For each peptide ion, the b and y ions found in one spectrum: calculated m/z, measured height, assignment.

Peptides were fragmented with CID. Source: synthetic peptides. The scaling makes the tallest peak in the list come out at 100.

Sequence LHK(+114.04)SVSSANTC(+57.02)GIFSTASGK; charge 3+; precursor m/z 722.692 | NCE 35
    232.129	2 [y5 2+]
    251.150	9 [b2]
    291.166	7 [y3]
    340.198	1 [b5 2+]
    349.179	3 [y7 2+]
    362.203	8 [y4]
    383.714	5 [b6 2+]
    405.721	4 [y8 2+]
    427.230	2 [b7 2+]
    434.232	5 [y9 2+]
    462.749	14 [b8 2+]
    463.251	32 [y5]
    493.288	13 [b3]
    514.247	21 [y10 2+]
    519.770	28 [b9 2+]
    550.283	34 [y6]
    564.771	19 [y11 2+]
    570.294	39 [b10 2+]
    580.320	3 [b4]
    621.793	17 [y12 2+]
    650.309	71 [b11 2+]
    657.311	12 [y13 2+]
    679.389	63 [b5]
    697.352	100 [y7]
    700.827	36 [y14 2+]
    735.362	43 [b13 2+]
    744.343	8 [y15 2+]
    766.421	11 [b6]
    793.878	6 [y16 2+]
    808.896	50 [b14 2+]
    810.436	23 [y8]
    837.394	4 [y17 2+]
    852.412	19 [b15 2+]
    853.453	9 [b7]
    867.457	63 [y9]
    902.936	11 [b16 2+]
    924.490	21 [b8]
    938.455	33 [b17 2+]
    958.463	32 [y18 2+]
    981.971	7 [b18 2+]
    1010.481	13 [b19 2+]
    1027.488	38 [y10]
    1038.533	19 [b9]
    1128.535	13 [y11]
    1139.580	5 [b10]
    1242.578	4 [y12]
    1299.611	1 [b11]

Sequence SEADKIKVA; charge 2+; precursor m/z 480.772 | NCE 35
    189.123	20 [y2]
    217.082	23 [b2]
    288.119	5 [b3]
    317.218	7 [y3]
    372.734	25 [y7 2+]
    386.714	4 [b7 2+]
    403.146	9 [b4]
    430.302	6 [y4]
    436.248	100 [b8 2+]
    437.256	25 [y8 2+]
    531.241	5 [b5]
    558.397	8 [y5]
    644.325	13 [b6]
    673.424	9 [y6]
    744.461	26 [y7]
    772.420	16 [b7]
    871.488	2 [b8]

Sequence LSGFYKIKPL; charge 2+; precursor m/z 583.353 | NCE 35
    201.123	6 [b2]
    229.155	92 [y2]
    258.145	3 [b3]
    357.250	19 [y3]
    381.250	5 [y6 2+]
    405.213	7 [b4]
    454.784	16 [y7 2+]
    469.279	4 [b8 2+]
    470.334	15 [y4]
    483.295	56 [y8 2+]
    517.805	24 [b9 2+]
    526.811	100 [y9 2+]
    568.277	13 [b5]
    598.429	18 [y5]
    696.372	19 [b6]
    761.492	44 [y6]
    809.456	79 [b7]
    908.560	7 [y7]
    937.551	97 [b8]
    965.582	24 [y8]
    1034.603	4 [b9]
    1052.614	9 [y9]

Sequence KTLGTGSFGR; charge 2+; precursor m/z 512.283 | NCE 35
    175.119	1 [y1]
    230.150	7 [b2]
    232.140	1 [y2]
    343.234	4 [b3]
    379.209	3 [y3]
    397.711	1 [y8 2+]
    400.255	3 [b4]
    448.235	2 [y9 2+]
    466.241	6 [y4]
    501.303	5 [b5]
    523.262	21 [y5]
    624.310	14 [y6]
    645.357	1 [b7]
    681.331	56 [y7]
    792.425	2 [b8]
    794.416	77 [y8]
    849.446	1 [b9]
    895.463	100 [y9]

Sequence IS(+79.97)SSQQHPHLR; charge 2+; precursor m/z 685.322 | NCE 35
    288.203	3 [y2]
    425.262	1 [y3]
    458.249	1 [y7 2+]
    501.765	100 [y8 2+]
    522.315	83 [y4]
    541.724	3 [b9 2+]
    545.281	9 [y9 2+]
    583.212	3 [b5]
    598.266	3 [b10 2+]
    659.374	25 [y5]
    711.271	2 [b6]
    787.432	12 [y6]
    848.330	25 [b7]
    915.491	3 [y7]
    1002.523	12 [y8]
    1082.442	3 [b9]
    1195.526	5 [b10]

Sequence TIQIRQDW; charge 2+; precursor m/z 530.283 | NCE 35
    205.097	35 [y1]
    215.139	24 [b2]
    320.124	8 [y2]
    343.198	20 [b3]
    370.724	2 [b6 2+]
    423.217	44 [y6 2+]
    428.238	19 [b7 2+]
    448.183	7 [y3]
    456.282	13 [b4]
    479.759	12 [y7 2+]
    604.284	30 [y4]
    612.383	12 [b5]
    717.368	38 [y5]
    740.441	9 [b6]
    845.426	100 [y6]
    855.468	36 [b7]

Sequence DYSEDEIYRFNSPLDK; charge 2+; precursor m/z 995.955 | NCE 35
    472.277	15 [y4]
    495.172	3 [b4]
    559.309	8 [y5]
    586.249	1 [b9 2+]
    610.199	4 [b5]
    626.838	10 [y10 2+]
    659.783	3 [b10 2+]
    673.352	7 [y6]
    691.359	25 [y11 2+]
    739.242	6 [b6]
    748.873	15 [y12 2+]
    760.320	3 [b12 2+]
    808.847	7 [b13 2+]
    813.394	10 [y13 2+]
    820.420	11 [y7]
    852.326	10 [b7]
    856.910	11 [y14 2+]
    865.389	12 [b14 2+]
    922.902	14 [b15 2+]
    938.442	100 [y15 2+]
    976.521	28 [y8]
    1015.389	3 [b8]
    1139.584	17 [y9]
    1171.490	17 [b9]
    1252.668	11 [y10]
    1318.559	10 [b10]
    1381.711	6 [y11]
    1432.602	19 [b11]
    1496.738	3 [y12]
    1519.634	22 [b12]
    1712.813	3 [y14]
    1729.770	8 [b14]
    1844.797	24 [b15]

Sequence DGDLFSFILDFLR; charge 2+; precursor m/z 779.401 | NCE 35
    288.203	15 [y2]
    401.167	11 [b4]
    435.271	28 [y3]
    462.271	4 [y7 2+]
    505.787	3 [y8 2+]
    548.235	31 [b5]
    550.298	70 [y4]
    579.321	8 [y9 2+]
    635.267	32 [b6]
    663.382	55 [y5]
    693.377	7 [y11 2+]
    721.888	5 [y12 2+]
    895.420	30 [b8]
    923.535	41 [y7]
    1008.504	39 [b9]
    1010.567	100 [y8]
    1123.531	12 [b10]
    1157.635	57 [y9]
    1270.599	14 [b11]
    1383.683	14 [b12]

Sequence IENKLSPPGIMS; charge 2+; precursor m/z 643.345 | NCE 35
    237.090	6 [y2]
    243.134	3 [b2]
    350.174	4 [y3]
    357.177	2 [b3]
    440.250	2 [b8 2+]
    485.272	6 [b4]
    504.249	6 [y5]
    522.281	1 [y10 2+]
    525.303	16 [b10 2+]
    586.803	5 [y11 2+]
    590.823	64 [b11 2+]
    598.356	9 [b5]
    601.301	100 [y6]
    685.388	86 [b6]
    688.333	10 [y7]
    782.441	4 [b7]
    801.417	4 [y8]
    879.493	1 [b8]
    929.512	2 [y9]
    936.515	2 [b9]
    1043.555	7 [y10]
    1049.599	24 [b10]